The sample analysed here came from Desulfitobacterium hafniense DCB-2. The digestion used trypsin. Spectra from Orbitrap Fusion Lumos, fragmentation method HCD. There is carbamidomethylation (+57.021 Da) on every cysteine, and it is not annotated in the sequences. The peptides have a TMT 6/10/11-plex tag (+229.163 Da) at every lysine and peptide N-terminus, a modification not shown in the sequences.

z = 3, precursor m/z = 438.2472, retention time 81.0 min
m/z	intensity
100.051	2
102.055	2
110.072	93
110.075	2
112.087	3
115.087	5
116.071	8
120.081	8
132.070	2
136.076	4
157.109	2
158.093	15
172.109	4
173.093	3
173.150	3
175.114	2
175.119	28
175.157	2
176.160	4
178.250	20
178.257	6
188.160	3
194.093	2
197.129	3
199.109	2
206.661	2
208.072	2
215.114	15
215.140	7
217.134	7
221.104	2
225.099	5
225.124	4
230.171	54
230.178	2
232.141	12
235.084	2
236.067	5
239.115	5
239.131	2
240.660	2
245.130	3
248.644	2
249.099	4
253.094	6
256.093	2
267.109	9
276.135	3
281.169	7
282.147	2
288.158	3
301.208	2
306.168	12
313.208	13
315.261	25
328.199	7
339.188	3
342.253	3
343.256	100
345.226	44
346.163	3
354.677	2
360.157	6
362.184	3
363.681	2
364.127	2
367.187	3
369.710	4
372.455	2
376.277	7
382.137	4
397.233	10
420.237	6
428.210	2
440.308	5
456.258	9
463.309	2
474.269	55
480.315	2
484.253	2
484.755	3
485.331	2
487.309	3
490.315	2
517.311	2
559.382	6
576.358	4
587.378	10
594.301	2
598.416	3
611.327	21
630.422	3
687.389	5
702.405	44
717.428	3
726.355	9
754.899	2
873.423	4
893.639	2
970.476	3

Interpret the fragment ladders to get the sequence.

For the precursor at m/z 438.2472 in charge state 3+, the neutral mass is 1311.720 Da.

y series, read from the C-terminus, beginning at water plus a proton (19.018):
y1 175.119: +156.101 = R
y2 232.141: +57.022 = G
y3 345.226: +113.085 = L/I
y4 474.269: +129.043 = E
y5 611.327: +137.058 = H
y6 726.355: +115.028 = D
y7 873.423: +147.068 = F
y8 970.476: +97.053 = P
MH+ exceeds the last y ion by 342.25, corresponding to L/I with the terminal +229.16

From the N-terminus, the b series, with one proton (1.007) as its origin:
b1 343.256: +342.249 = L/I with the terminal +229.16
b2 440.308: +97.052 = P
b3 587.378: +147.070 = F
b4 702.405: +115.027 = D

Matched to LPFDHELGR, 1311.714 Da calc. Caveat: nothing in these steps tells L from I.

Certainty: 99%
Assignments:
ion	m/z
imm E	102.06
imm H	110.07
imm R-NH3	112.09
imm F	120.08
y1-H2O	157.11
y1-NH3	158.09
y1	175.12
y2-NH3	215.11
int. PF-CO	217.13
int. DH-CO	225.10
tag ion	230.17
y2	232.14
int. HE-CO	239.12
int. PF	245.13
int. HE-H2O	249.10
int. DH	253.09
int. HE	267.11
y5++	306.17
a1	315.26
y3-NH3	328.20
b1	343.26
y3	345.23
y6-H2O++	354.68
int. PFD	360.16
y6++	363.68
int. DHE-H2O	364.13
int. DHE	382.14
b5++	420.24
y7-H2O++	428.21
b2	440.31
y4-H2O	456.26
y4	474.27
b6++	484.76
a3	559.38
b3	587.38
y5-NH3	594.30
y5	611.33
b4	702.41
y6	726.36
y7	873.42
y8	970.48